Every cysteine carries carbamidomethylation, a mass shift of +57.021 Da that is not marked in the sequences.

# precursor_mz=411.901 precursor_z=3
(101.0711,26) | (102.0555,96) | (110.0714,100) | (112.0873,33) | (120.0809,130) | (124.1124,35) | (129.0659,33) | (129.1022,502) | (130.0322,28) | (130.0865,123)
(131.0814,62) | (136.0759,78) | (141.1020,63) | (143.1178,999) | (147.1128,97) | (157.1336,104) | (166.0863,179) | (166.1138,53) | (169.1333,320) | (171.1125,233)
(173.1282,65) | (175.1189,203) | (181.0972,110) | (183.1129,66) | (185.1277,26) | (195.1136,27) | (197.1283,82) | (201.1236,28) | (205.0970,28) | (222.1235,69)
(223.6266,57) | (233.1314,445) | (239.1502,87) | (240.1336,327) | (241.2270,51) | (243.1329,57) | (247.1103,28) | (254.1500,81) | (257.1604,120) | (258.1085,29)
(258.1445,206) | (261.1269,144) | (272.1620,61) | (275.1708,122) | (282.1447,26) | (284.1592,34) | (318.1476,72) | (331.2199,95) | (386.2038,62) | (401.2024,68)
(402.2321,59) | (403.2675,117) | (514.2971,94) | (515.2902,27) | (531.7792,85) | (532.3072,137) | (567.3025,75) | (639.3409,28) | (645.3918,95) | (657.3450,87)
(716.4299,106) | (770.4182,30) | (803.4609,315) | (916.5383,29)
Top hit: AVM(+15.99)ISAIEKQK
Estimated probability: 0.99
PTMs: oxidation on M3 | Molecular formula: C53H96N14O17S | Share of listed intensity explained: 51% | Bonds covered: 9 of 10 | Protein match: Splicing factor 3B subunit 3 (SF3B3, Q15393) | Observed mass: 1232.681 Da
Identified fragments: 143.1178 = a2, 129.1022 = y1-H2O, 803.4609 = y7, 171.1125 = b2, 258.1445 = y2-NH3, 532.3072 = y4, 130.0865 = y1-NH3, 275.1708 = y2, 257.1604 = y2-H2O, 403.2675 = y3, 716.4299 = y6, 147.1128 = y1, 102.0555 = immonium E, 645.3918 = y5, 514.2971 = y4-H2O, 254.1500 = b3-CH4SO, 318.1476 = b3, 401.2024 = internal-SAIE, 386.2038 = internal-EKQ, 272.1620 = internal-ISA, 402.2321 = y7^2+, 916.5383 = y8, 101.0711 = immonium Q

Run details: Species of origin: Homo sapiens. Conditions of this sample: material: fibroblast cells; treatment: interleukin 1-beta; extract: nuclear protein fraction; method: data-dependent LC-MS/MS, Q Exactive, label-free. The digestion used trypsin. Fragmentation: HCD.